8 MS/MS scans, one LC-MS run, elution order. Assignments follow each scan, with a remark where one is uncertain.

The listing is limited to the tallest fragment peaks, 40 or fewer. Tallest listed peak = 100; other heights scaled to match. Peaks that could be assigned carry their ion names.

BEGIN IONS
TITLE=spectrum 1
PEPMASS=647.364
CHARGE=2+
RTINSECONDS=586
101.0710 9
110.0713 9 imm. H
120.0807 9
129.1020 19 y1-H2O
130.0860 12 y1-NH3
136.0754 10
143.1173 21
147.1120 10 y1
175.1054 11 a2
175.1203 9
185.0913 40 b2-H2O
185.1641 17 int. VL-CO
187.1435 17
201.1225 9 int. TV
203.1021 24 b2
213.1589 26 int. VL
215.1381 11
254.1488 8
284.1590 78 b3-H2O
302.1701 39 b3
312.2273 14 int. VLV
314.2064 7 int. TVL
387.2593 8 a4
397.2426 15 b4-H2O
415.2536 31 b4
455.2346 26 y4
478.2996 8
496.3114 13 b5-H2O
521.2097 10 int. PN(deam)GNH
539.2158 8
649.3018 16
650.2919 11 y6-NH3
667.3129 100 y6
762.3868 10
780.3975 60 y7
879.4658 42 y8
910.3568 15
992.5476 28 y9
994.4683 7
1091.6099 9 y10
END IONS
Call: TTVLVLPN(deam)GNHK
Chance of being right: 0.95
Share of listed intensity explained: 81%
Bond coverage: 7 of 11
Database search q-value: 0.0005

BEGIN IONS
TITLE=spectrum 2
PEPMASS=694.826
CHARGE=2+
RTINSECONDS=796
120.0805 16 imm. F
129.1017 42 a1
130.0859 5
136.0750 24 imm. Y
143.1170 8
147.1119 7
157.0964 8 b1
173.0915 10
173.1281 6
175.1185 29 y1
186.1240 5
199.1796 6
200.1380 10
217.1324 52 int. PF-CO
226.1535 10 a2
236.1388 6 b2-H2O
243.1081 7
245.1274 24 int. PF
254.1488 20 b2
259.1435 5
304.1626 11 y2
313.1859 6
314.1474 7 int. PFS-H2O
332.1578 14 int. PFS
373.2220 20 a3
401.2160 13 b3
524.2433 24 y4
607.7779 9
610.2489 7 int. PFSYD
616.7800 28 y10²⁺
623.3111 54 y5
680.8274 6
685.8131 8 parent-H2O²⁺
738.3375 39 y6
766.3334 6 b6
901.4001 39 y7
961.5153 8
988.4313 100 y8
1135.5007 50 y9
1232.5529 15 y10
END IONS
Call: (fo)-KPFSYDVGYER
Chance of being right: 0.70
Runners-up: K(fo)PFSYDVGYER 0.20
These differ only in where the modification sits.

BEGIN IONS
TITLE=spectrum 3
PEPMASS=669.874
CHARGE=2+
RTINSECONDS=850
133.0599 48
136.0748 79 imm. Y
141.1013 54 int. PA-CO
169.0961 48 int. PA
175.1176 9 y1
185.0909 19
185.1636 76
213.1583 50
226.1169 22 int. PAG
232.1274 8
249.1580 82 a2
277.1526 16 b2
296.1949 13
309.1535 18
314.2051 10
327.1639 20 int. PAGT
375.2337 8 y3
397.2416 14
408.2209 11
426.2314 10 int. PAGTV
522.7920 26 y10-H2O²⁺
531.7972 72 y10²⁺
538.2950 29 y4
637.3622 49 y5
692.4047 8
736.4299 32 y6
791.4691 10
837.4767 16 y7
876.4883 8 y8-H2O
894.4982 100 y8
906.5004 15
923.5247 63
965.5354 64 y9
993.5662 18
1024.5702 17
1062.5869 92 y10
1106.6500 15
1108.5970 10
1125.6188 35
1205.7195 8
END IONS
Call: YLPAGTVVYISR
Chance of being right: 0.99
Share of listed intensity explained: 64%
Bond coverage: 9 of 11
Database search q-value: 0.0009

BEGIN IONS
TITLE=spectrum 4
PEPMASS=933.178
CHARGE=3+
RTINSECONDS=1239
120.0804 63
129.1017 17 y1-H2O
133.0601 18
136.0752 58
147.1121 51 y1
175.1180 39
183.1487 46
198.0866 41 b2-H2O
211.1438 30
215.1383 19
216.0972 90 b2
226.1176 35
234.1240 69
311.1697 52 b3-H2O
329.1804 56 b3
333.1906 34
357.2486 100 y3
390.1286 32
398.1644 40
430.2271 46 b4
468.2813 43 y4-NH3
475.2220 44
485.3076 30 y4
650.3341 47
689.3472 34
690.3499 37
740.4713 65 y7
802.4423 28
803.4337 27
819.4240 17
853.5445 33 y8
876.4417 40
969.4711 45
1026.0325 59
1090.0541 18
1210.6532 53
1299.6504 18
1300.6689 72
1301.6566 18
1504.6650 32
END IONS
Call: NTITPQTSLVTIM(ox)AVNNEIGVVQPIK selected as M+1
Chance of being right: 0.90
Share of listed intensity explained: 37%
Bond coverage: 8 of 25
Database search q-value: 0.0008

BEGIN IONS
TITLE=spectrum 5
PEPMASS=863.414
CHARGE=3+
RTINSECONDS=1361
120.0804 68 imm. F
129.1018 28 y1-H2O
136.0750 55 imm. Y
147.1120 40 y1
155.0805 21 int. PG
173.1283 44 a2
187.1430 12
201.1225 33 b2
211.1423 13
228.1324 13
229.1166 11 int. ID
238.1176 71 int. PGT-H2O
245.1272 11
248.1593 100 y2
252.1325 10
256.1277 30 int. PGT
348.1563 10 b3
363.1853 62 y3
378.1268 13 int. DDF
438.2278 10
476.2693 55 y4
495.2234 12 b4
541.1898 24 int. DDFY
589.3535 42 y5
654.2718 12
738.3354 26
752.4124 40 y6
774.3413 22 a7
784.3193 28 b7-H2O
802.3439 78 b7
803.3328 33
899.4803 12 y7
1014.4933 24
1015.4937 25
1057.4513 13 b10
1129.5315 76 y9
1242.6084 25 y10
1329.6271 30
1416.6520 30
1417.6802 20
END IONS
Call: VTM(ox)FSGYPGTLSSIDDFYLLDTK selected as M+2
Chance of being right: 0.99
Share of listed intensity explained: 79%
Bond coverage: 14 of 22
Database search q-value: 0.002

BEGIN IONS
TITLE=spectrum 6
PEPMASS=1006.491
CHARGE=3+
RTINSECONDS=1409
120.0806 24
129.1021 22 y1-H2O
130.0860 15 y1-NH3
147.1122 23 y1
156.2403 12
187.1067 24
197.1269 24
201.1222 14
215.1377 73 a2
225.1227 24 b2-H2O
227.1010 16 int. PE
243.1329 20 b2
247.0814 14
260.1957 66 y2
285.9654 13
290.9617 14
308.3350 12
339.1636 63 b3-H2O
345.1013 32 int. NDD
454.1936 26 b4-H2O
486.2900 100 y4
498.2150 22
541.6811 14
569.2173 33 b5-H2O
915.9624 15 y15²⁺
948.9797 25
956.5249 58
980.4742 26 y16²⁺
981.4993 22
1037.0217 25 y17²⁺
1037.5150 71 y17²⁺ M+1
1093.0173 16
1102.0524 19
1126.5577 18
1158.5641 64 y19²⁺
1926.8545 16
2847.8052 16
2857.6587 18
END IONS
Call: ELNDDLNELEDEIM(ox)DVRPPLYPEIK selected as M+2
Chance of being right: 0.90
Share of listed intensity explained: 64%
Bond coverage: 8 of 24
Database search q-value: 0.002

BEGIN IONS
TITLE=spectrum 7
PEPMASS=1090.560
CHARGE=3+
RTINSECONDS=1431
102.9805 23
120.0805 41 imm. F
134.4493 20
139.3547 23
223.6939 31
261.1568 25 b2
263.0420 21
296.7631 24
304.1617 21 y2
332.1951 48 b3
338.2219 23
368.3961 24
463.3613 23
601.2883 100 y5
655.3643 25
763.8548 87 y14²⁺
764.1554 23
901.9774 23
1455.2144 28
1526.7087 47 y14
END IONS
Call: LFALAESLGGVESLIELPSVM(ox)THASVPAEER selected as M+1
Chance of being right: 0.60

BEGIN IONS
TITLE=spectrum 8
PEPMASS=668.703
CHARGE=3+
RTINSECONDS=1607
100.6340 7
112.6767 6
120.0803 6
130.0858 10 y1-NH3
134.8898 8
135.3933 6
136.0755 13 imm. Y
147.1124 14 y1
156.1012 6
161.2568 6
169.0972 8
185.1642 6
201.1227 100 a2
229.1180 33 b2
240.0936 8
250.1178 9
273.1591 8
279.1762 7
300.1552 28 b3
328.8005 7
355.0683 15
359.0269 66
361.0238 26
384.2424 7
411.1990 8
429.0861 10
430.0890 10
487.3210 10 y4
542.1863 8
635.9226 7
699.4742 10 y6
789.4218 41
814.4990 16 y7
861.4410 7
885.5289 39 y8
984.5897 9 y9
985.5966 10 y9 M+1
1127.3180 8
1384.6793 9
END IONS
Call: DIAAAYSGTGLVAN(deam)LVQLVK
Chance of being right: 0.90
Share of listed intensity explained: 48%
Bond coverage: 8 of 19
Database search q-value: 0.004

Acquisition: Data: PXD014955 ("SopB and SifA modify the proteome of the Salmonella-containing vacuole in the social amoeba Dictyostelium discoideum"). Organisms in this study: Dictyostelium discoideum and Salmonella enterica subsp. enterica serovar Typhimurium str. 14028S. Experimental condition: fraction: gel slice 6. Digestion protease: trypsin. Peptides were fragmented with HCD and the spectra were recorded on Q Exactive.